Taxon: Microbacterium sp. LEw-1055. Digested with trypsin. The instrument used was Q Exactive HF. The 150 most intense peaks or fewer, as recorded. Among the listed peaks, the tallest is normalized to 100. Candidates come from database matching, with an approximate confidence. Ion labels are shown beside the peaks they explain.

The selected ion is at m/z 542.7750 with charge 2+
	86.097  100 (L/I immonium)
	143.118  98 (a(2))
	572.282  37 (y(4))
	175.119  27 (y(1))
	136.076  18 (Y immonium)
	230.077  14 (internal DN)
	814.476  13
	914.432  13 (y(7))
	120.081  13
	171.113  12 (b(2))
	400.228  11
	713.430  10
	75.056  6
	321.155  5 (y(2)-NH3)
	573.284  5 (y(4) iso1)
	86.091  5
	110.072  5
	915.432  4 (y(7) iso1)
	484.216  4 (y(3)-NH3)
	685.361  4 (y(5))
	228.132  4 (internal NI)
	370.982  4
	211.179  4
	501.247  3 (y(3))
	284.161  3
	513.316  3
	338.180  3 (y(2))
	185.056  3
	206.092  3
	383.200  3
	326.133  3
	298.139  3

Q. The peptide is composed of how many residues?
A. It has 9 residues.

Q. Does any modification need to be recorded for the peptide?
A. No, none.

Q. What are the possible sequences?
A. GIDNIAYYR
Conf.: very high, 99%
Probable second peptide in the scan: TGITTVIPGAR (2+), giving 400.23: y(4) | 513.32: y(5) | 713.43: y(7) | 814.48: y(8)